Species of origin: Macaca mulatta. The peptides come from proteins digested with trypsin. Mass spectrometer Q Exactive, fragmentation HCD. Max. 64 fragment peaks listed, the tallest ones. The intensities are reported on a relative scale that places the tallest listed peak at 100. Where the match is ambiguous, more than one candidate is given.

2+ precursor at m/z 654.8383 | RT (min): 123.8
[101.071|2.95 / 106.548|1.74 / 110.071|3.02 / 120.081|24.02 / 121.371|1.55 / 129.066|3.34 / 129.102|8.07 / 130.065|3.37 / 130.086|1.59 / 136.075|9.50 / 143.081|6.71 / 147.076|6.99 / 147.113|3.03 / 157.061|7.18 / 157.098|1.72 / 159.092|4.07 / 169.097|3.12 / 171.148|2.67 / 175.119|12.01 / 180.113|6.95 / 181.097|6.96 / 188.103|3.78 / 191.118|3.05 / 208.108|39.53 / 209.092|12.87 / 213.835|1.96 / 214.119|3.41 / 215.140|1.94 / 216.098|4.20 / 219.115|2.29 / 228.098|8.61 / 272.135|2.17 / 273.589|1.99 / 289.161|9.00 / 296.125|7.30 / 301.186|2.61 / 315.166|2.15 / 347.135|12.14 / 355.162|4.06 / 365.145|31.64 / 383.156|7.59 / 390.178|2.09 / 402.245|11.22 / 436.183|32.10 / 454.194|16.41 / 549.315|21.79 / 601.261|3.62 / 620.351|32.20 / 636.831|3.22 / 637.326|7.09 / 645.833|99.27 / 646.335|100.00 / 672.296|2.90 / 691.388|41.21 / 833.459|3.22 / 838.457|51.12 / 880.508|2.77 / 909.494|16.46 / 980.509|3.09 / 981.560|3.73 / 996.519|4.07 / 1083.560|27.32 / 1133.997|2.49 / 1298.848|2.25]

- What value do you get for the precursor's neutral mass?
  1307.662 Da = 2 × (m/z − 1.00728).

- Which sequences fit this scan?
  QPSSAFAAFLNR - firm, 99%

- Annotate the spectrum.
  646.335 [precursor-18^2+ iso1] | 645.833 [precursor-18^2+] | 838.457 [y7] | 691.388 [y6] | 208.108 [b2-18] | 620.351 [y5] | 1083.560 [y10] | 120.081 [immonium F] | 549.315 [y4] | 909.494 [y8] | 454.194 [b5-17] | 209.092 [b2-17] | 175.119 [y1] | 402.245 [y3] | 289.161 [y2] | 383.156 [b4-17] | 296.125 [b3-17] | 143.081 [internal AA] | 996.519 [y9] | 601.261 [b6-17] | 101.071 [a1] | 672.296 [b7-17] | 272.135 [y2-17]